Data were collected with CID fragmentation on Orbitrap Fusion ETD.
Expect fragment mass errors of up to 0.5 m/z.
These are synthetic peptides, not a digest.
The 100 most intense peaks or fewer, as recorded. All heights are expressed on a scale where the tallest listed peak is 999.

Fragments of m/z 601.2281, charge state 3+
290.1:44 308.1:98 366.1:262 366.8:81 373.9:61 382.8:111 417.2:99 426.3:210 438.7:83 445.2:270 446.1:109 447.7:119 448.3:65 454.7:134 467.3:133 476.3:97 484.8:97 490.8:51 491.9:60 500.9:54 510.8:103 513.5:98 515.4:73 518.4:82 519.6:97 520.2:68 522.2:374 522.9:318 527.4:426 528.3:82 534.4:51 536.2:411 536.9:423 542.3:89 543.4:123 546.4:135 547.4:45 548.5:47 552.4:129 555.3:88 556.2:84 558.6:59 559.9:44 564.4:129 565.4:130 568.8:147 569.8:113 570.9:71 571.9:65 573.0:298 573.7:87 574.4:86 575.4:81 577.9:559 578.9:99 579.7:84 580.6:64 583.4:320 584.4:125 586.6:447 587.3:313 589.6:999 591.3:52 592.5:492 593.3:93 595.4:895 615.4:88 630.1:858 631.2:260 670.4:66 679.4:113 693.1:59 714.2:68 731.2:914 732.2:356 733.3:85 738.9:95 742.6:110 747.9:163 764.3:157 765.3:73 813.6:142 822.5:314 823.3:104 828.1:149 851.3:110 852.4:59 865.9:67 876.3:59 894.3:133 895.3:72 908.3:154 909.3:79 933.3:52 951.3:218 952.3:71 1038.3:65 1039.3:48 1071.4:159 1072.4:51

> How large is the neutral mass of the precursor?
1800.662 Da; that is (m/z − 1.00728) times 3.

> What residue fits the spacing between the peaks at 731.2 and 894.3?
The step is 163.1; tyrosine (Y) has residue mass 163.1 and matches it.

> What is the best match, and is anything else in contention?
* ASC(cam)RC(cam)ESGYTGQHC(cam)E: 99%

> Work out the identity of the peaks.
308.1 [y2 +C(cam)E], 445.2 [y3 +H], 630.1 [y5 +GQ], 731.2 [y6 +T], 366.1 [y6^2], 894.3 [y7 +Y], 447.7 [y7^2], 951.3 [y8 +G], 476.3 [y8^2], 1038.3 [y9 +S], 519.6 [y9^2], 742.6 [y12^2 +RC(cam)E], 822.5 [y13^2 +C(cam)], 865.9 [y14^2 +S], 764.3 [b6], 382.8 [b6^2], 851.3 [b7 +S], 426.3 [b7^2], 908.3 [b8 +G], 454.7 [b8^2], 1071.4 [b9 +Y], 536.2 [b9^2], 586.6 [b10^2 +T], 615.4 [b11^2 +G], 679.4 [b12^2 +Q], 747.9 [b13^2 +H], 828.1 [b14^2 +C(cam)], 290.1 [y2-18], 876.3 [y7-18], 417.2 [b7-18^2], 527.4 [b9-18^2], 738.9 [b13-18^2], 577.9 [y14^3 or b10-18^2], 595.4 [parent-18^3], 446.1 [y3+i], 631.2 [y5+i], 732.2 [y6+i], 765.3 [b6+i], 852.4 [b7+i], 895.3 [y7+i], 909.3 [b8+i], 952.3 [y8+i], 1039.3 [y9+i], 1072.4 [b9+i]

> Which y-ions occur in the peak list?
y2, y3, y5, y6, y7, y8, y9, y12, y13 and y14.

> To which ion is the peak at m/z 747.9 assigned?
The identity of the m/z 747.9 peak is b13^2: the first 13 residues (ASCRCESGYTGQH), charge 2+.